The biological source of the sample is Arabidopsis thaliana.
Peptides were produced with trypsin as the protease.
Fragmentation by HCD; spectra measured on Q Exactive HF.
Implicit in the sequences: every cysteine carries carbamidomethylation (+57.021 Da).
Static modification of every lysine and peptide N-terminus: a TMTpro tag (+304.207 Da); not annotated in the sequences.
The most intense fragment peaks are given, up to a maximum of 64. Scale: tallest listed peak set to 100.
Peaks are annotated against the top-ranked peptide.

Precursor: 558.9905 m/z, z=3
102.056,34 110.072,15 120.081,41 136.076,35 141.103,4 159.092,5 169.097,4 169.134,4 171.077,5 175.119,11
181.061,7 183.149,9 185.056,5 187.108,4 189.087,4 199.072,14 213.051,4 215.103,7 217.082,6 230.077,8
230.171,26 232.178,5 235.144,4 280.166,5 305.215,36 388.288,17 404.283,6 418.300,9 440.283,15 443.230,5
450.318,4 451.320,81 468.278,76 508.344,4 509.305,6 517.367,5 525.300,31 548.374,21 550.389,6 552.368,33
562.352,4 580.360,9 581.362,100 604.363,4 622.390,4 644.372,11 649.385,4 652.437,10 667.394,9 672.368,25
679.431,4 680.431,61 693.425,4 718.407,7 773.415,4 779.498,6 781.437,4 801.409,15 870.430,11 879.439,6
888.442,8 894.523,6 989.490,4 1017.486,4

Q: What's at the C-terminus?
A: It is lysine (K).

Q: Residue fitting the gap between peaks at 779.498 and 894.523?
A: The match is aspartate (D): gap 115.025, residue mass 115.027.

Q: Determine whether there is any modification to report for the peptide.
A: None to report.

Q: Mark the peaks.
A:
ion	m/z
y1 +K	451.320
y2 +T	552.368
y3 +D	667.394
y4 +N	781.437
b1 +Y	468.278
b2 +L	581.362
b3 +V	680.431
b4 +V	779.498
b5 +D	894.523
y3-18	649.385
y5-17	879.439
a1	440.283
a3	652.437
int(VD-28)	187.108
int(DT-28)	189.087
int(DT-18)	199.072
int(VD)	215.103
int(DT)	217.082
int(DN)	230.077
Y immonium	136.076
whole tag	305.215

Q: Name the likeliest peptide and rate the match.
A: YLVVDNDTK
Probability correct: 99%

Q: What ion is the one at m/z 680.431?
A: The m/z 680.431 peak is b3, meaning the first 3 residues (YLV), charge 1+.